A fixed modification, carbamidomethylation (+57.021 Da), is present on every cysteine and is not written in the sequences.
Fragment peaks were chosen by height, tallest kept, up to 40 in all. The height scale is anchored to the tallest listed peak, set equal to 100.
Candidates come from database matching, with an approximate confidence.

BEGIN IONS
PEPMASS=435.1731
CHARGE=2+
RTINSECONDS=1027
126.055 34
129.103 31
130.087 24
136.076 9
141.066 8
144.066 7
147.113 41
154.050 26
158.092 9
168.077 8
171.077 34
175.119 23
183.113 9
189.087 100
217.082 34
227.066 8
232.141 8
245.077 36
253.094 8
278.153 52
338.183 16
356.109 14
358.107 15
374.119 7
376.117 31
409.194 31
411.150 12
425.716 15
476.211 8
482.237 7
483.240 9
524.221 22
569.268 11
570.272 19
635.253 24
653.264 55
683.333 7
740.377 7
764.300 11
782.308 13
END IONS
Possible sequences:
1. SEEDMMK [firm]
PTMs: none
Formula: C33H56N8O15S2
Precursor mass error: +1.1 ppm
Bond coverage: 6 of 6
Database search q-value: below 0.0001
Neutral mass: 868.332 Da
Fragment annotation: 189.087 a2; 653.264 y5; 278.153 y2; 147.113 y1; 245.077 int. ED; 217.082 b2; 376.117 int. EDM; 129.103 y1-H2O; 409.194 y3; 130.087 y1-NH3; 635.253 y5-H2O; 524.221 y4; 358.107 int. EDM-H2O; 356.109 int. EED-H2O; 782.308 y6; 764.300 y6-H2O; 227.066 int. ED-H2O; 374.119 int. EED

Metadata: The sample is from Moorella thermoacetica ATCC 39073. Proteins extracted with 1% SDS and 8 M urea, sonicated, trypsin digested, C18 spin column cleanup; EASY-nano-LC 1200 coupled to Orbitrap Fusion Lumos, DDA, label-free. Digestion: trypsin. Instrument: Orbitrap Fusion Lumos (fragmentation by HCD).